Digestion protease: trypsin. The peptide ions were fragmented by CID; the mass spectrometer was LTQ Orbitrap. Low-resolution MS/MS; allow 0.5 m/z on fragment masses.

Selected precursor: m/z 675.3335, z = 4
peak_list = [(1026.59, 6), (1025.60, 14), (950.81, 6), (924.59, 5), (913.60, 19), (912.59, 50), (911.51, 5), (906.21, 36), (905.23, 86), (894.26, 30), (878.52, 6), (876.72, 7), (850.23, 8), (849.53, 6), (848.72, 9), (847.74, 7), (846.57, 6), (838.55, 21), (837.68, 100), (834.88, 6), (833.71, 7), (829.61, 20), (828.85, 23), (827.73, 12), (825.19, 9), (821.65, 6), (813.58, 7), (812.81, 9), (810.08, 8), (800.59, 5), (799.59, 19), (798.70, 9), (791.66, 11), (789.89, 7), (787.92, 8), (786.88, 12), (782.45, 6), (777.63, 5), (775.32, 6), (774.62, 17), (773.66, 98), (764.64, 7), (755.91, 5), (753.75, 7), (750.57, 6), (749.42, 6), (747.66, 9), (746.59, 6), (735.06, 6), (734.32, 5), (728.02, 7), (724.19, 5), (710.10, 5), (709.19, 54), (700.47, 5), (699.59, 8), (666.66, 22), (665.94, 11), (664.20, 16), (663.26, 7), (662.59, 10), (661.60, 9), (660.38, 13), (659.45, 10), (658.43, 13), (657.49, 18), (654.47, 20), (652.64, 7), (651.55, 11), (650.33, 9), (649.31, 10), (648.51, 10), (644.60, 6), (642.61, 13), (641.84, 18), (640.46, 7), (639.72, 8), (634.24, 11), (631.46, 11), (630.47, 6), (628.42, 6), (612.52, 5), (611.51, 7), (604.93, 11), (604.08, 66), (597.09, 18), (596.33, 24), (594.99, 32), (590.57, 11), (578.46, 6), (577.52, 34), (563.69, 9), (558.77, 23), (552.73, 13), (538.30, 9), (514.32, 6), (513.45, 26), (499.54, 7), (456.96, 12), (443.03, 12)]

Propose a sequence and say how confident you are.
AFQHWEIIQEDILDNVNDKNEK 0.99

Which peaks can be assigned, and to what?
846.57 = y7, 594.99 = y10++ +LDN, 651.55 = y11++ +I, 709.19 = y12++ +D, 773.66 = y13++ +E, 837.68 = y14++ +Q, 894.26 = y15++ +I, 912.59 = b7, 456.96 = b7++, 1025.60 = b8 +I, 513.45 = b8++, 577.52 = b9++ +Q, 641.84 = b10++ +E, 913.60 = b7 M+1, 1026.59 = b8 M+1

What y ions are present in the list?
y7, y10, y11, y12, y13, y14 and y15.

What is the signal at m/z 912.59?
Assignment for m/z 912.59: b7, i.e. the first 7 residues (AFQHWEI), charge 1+.